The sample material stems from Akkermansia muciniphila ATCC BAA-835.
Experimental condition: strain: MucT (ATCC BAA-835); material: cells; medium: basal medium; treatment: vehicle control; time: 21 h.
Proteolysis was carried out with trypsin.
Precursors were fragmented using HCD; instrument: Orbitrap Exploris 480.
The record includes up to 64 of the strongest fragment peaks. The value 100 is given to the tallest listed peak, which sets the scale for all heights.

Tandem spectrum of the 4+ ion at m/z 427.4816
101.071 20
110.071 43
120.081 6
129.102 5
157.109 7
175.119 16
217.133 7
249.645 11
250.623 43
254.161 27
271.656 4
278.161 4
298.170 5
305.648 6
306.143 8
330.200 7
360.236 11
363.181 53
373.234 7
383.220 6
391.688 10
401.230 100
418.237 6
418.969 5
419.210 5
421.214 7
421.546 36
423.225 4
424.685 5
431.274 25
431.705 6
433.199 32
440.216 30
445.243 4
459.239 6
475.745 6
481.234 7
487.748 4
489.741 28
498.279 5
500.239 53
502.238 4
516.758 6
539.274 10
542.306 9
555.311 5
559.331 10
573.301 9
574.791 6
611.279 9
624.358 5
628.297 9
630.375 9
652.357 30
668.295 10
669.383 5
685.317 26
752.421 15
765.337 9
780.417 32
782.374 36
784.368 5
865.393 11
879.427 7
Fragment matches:
175.119 → y(1)
360.236 → y(3)
431.274 → y(4)
559.331 → y(5)
630.375 → y(6)
865.393 → b(7)
433.199 → b(7)^2+
489.741 → b(8)^2+
539.274 → b(9)^2+
574.791 → b(10)^2+
157.109 → y(1)-H2O
542.306 → y(5)-NH3
271.656 → y(5)-NH3^2+
424.685 → b(7)-NH3^2+
481.234 → b(8)-NH3^2+
423.225 → parent-NH3^4+
101.071 → imm Q
110.071 → imm H
Call: NHQREAEIVAQAGKR, high, 99%
Modifications: none
Monoisotopic mass: 1705.8972 Da
Precursor mass error: +0.0 ppm
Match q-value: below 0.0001
Source protein: Protein translocase subunit SecA (secA, B2UPV6)
Organism: Akkermansia muciniphila
Residues whose order the peaks leave open: N1-E7, G13-K14
Another precursor seems to contribute: RPFPPGQHGMR (3+), giving b(2) 254.161, y(3) 363.181, b(3) 401.230, b(4) 498.279, y(4) 500.239, y(5) 628.297, b(6) 652.357, y(6) 685.317, b(7) 780.417, y(7) 782.374, y(8) 879.427